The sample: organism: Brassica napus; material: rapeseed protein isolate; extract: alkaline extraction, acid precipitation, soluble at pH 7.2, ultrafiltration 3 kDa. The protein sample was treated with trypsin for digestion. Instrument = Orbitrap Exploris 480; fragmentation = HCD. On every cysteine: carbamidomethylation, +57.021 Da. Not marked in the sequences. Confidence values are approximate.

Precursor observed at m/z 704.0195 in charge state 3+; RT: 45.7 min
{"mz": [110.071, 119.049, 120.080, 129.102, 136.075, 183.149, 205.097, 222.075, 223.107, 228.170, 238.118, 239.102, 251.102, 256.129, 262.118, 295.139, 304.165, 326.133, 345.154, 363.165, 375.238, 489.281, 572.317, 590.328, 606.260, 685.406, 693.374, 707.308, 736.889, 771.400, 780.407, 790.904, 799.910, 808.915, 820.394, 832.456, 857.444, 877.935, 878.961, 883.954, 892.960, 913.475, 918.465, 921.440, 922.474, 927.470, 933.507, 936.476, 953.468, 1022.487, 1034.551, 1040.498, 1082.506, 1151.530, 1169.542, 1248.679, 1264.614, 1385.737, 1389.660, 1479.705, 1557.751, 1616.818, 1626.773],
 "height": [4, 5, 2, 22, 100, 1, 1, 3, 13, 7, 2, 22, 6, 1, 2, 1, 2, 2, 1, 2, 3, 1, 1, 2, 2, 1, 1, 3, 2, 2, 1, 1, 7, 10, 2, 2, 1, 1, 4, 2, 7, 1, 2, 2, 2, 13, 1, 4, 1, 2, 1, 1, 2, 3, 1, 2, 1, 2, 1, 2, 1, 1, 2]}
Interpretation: VKFNTIETTLTHSSGPASYG [almost certain]
PTMs: none; Formula: C93H144N24O32; Calculated monoisotopic mass: 2109.0378 Da; Error: -0.6 ppm; Matched intensity: 76%; Bond coverage: 15 of 19; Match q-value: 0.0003; Observed mass: 2109.037 Da; Residues the ladder does not order: V1-K2, I6-E7, L10-T11, Y19-G20
Ion assignments:
- immonium Y, 136.075
- y2, 239.102
- int SY-CO, 223.107
- b18-H2O++, 927.470
- b15++, 808.915
- b15-H2O++, 799.910
- b2, 228.170
- b17++, 892.960
- int SY, 251.102
- b18++, 936.476
- immonium H, 110.071
- b3, 375.238
- b14-H2O++, 771.400
- b5, 590.328
- int FNT, 363.165
- y3, 326.133
- b7, 832.456
- b13++, 736.889
- b17-H2O++, 883.954
- immonium F, 120.080
- b12, 1385.737
- int PAS-H2O, 238.118
- int FN, 262.118
- b11, 1248.679
- b6-H2O, 685.406
- b14++, 780.407
- int PAS, 256.129
- b16++, 857.444
- b5-H2O, 572.317
- b8, 933.507
- b9, 1034.551
- b15, 1616.818
- int FNT-H2O, 345.154
- b12++, 693.374
- b4, 489.281